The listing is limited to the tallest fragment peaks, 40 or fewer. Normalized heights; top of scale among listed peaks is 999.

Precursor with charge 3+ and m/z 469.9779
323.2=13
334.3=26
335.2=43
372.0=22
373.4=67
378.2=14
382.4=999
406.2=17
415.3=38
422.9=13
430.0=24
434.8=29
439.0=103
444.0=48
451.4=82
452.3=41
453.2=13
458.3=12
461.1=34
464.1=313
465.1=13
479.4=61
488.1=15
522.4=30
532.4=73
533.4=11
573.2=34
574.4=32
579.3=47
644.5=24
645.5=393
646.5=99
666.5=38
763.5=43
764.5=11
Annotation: y1 at 451.4, y2 at 522.4, y3 at 579.3, y4 at 666.5, y5 at 763.5, y5++ at 382.4, y6++ at 439.0, b2 at 532.4, b3 at 645.5, b4++ at 372.0, b5++ at 415.3, b6++ at 444.0, b7++ at 479.4, b6-H2O++ at 434.8, precursor-H2O+++ at 464.1, b2 isotope at 533.4, b3 isotope at 646.5, y5 isotope at 764.5
Candidates:
* VK(tmtpro)LPSGAK(tmtpro) (0.99)
Mods: a TMTpro tag on K2 and a TMTpro tag on K8
Mass error: +0.9 ppm
Matched intensity: 85%
Bonds covered: 6 of 7
Precursor neutral mass: 1406.912 Da

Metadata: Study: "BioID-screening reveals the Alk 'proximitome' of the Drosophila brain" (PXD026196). Organism(s): Drosophila melanogaster. The sample: material: larval brain; extract: streptavidin pull-down of biotinylated proteins. Protease used: trypsin. Note that the data were acquired on Orbitrap Fusion Lumos with CID fragmentation. The fragment scans are low resolution (about ±0.5 m/z).